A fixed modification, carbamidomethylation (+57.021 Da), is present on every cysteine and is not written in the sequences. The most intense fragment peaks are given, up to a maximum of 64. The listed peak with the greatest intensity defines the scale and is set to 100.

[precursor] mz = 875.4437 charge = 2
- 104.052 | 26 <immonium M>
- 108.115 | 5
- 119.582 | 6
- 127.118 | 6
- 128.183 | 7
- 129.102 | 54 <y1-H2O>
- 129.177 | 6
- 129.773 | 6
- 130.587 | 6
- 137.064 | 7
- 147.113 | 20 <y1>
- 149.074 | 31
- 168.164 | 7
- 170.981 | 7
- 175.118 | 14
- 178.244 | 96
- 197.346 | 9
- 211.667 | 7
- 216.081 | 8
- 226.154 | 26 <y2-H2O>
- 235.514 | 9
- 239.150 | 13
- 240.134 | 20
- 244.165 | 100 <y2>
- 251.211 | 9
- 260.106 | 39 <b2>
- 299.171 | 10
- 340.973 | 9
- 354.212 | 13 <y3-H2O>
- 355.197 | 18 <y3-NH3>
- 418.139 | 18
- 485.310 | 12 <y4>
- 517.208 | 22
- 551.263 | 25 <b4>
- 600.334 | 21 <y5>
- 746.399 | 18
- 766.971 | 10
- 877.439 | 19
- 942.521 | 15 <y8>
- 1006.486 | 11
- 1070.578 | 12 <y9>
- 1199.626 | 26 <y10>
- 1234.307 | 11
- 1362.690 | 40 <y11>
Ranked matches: {"MQKYEQTLQDLQPK": "99%"}
Modified residues: none; Calculated mass: 1748.8767 Da; Error: -2.2 ppm; Bond coverage: 9 of 13; Order taken from the database: M1-Q2, T7-Q9, L11-Q12

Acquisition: The sample material stems from Prevotella intermedia ATCC 25611 = DSM 20706. Sample details: strain: ATCC 25611. The enzyme used for digestion was trypsin. The instrument used was Orbitrap Fusion Lumos.